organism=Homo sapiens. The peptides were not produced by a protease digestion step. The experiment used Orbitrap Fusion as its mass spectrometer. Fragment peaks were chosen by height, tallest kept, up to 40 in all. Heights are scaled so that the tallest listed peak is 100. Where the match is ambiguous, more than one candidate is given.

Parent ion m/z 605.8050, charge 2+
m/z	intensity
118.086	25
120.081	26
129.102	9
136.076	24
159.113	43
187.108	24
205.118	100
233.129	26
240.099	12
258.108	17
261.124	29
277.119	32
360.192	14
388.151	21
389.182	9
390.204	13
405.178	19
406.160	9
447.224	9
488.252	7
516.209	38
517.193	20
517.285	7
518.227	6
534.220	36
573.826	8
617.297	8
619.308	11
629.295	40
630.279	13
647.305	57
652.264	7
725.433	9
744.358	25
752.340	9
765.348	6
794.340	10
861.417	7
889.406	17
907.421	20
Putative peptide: QEFELPYVSV, probability 0.99
Explained intensity: 82%
Backbone bonds with an ion: 8 of 9
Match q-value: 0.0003
Protein match: Sorting nexin-17 (SNX17, Q15036)
Position in protein: 180-189
Measured neutral mass: 1209.595 Da
Explained peaks:
118.086	y1
120.081	imm(F)
136.076	imm(Y)
187.108	y2-18
205.118	y2
233.129	int PY-28
240.099	b2-18
258.108	b2
261.124	int PY
277.119	int EF
360.192	int PYV
388.151	b3-17
390.204	int FEL
405.178	b3
406.160	int EFE
447.224	int PYVS
516.209	b4-18
517.193	b4-17
534.220	b4
619.308	a5
629.295	b5-18
630.279	b5-17
647.305	b5
744.358	b6
889.406	b7-18
907.421	b7